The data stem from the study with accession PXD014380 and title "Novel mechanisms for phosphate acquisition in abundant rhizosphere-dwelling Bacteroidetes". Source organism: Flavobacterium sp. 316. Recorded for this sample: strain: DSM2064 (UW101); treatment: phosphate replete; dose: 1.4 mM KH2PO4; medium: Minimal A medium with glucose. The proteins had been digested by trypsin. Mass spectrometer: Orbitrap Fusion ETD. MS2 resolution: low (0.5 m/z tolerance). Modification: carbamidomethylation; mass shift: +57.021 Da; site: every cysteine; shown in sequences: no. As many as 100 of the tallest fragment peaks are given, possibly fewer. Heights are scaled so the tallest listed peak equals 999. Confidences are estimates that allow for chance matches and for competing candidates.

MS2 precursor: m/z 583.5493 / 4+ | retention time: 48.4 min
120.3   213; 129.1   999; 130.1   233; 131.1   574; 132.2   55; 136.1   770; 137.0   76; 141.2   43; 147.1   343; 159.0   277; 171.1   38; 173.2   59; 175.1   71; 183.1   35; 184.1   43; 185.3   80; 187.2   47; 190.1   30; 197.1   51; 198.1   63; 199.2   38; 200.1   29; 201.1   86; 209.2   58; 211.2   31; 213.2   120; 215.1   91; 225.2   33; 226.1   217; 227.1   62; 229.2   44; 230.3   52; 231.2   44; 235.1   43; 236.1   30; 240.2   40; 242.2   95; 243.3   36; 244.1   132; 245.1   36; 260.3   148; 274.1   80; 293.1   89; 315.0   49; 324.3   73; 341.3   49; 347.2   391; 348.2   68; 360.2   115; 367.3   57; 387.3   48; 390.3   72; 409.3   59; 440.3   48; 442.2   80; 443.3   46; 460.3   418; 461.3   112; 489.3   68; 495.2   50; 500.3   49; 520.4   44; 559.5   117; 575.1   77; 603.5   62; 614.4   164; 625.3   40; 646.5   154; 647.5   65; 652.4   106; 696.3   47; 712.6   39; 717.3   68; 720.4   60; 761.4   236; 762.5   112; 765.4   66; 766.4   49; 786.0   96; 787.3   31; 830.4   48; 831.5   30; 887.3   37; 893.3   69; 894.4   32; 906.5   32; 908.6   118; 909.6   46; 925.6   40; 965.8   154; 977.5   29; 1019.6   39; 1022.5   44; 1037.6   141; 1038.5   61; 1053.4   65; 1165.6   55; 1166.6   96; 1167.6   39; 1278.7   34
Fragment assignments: y1 = 147.1 | y2 = 260.3 | y3 = 347.2 | y4 = 460.3 | y5 = 559.5 | y6 = 646.5 | y7 = 761.4 | y8 = 908.6 | y9 = 1037.6 | y10 = 1165.6 | y11 = 1278.7 | y16++ = 965.8 | b2 = 159.0 | b3 = 274.1 | b6 = 614.4 | b9 = 1053.4 | b10 = 1166.6 | b12++ = 712.6 | y1-H2O = 129.1 | y2-H2O = 242.2 | y9-H2O = 1019.6 | a2 = 131.1 | b13++ or y13++ = 786.0 | immonium F = 120.3 | immonium Y = 136.1 | y4 M+1 = 461.3 | y6 M+1 = 647.5 | y7 M+1 = 762.5 | y8 M+1 = 909.6 | y9 M+1 = 1038.5 | b10 M+1 = 1167.6
Rank 1: SADKPDFYEIKEFDSVISLK
Certainty: high, 99%
Mods: none; From protein: Phosphoribosylformylglycinamidine synthase (purL, A0ABY0LTL3); Protein positions: 226-245; Observed mass: 2330.168 Da; Residues whose order the peaks leave open: S1-A2, P5-D6, F7-E9